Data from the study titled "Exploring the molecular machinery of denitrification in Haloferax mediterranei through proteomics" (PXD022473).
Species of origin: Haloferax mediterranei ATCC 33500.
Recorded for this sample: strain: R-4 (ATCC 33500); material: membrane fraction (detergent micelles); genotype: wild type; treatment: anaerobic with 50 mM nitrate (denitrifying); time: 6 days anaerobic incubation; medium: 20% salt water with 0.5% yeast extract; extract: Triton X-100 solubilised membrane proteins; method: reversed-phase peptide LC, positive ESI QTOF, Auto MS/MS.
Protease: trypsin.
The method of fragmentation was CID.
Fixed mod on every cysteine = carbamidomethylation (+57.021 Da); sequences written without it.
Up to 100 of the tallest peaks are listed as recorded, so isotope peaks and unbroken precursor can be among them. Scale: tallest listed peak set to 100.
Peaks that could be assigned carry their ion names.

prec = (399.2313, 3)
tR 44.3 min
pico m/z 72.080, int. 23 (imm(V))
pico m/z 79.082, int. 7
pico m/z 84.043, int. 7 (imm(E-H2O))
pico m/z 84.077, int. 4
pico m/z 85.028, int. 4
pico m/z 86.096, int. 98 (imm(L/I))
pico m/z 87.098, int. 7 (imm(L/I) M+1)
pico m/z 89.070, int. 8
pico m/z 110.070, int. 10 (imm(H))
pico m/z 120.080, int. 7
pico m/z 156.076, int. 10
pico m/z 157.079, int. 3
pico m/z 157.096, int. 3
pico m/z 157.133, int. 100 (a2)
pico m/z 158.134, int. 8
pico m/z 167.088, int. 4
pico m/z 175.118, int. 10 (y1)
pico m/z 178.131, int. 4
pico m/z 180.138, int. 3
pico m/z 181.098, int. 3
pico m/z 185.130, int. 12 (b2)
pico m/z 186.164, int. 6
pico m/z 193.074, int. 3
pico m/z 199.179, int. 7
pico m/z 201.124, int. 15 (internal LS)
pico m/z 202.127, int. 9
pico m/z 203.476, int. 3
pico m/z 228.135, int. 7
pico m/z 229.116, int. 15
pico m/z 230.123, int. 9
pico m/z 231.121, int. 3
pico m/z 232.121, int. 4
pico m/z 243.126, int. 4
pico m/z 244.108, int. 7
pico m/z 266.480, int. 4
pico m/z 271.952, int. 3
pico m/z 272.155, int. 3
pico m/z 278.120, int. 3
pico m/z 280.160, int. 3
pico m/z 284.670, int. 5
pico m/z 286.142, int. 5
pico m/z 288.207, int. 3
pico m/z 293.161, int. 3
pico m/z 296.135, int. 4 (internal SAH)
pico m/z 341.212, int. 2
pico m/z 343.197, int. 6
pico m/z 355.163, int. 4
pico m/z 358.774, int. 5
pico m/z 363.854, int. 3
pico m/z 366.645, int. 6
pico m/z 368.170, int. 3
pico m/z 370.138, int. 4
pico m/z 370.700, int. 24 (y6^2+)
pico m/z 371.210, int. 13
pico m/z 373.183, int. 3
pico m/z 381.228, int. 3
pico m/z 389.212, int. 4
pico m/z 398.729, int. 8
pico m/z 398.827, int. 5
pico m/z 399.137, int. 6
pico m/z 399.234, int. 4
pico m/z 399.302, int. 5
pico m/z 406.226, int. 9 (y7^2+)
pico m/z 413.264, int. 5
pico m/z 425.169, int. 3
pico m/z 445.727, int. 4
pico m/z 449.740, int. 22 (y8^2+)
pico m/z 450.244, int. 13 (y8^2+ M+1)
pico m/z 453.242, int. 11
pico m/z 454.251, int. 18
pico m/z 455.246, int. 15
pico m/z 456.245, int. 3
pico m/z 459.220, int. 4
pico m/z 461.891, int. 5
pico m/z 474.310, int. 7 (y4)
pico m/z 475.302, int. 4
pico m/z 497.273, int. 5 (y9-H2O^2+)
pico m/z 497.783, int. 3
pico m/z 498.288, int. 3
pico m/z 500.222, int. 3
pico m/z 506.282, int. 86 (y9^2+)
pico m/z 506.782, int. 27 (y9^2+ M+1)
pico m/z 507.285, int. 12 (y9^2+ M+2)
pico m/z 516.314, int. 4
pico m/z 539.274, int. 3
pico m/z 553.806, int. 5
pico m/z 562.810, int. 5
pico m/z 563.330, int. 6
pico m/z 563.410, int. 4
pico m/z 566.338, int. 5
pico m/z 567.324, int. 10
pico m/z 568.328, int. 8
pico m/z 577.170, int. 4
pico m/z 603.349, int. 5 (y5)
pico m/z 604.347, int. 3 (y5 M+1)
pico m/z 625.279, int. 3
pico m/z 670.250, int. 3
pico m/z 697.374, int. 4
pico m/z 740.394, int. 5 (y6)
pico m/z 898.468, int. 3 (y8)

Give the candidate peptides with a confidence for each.
1. AILSAHESLVR, probability 99%

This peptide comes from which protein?
Uncharacterized protein (HFX_5173, I3R9U7), residues 336 to 346.

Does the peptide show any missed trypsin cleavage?
Zero.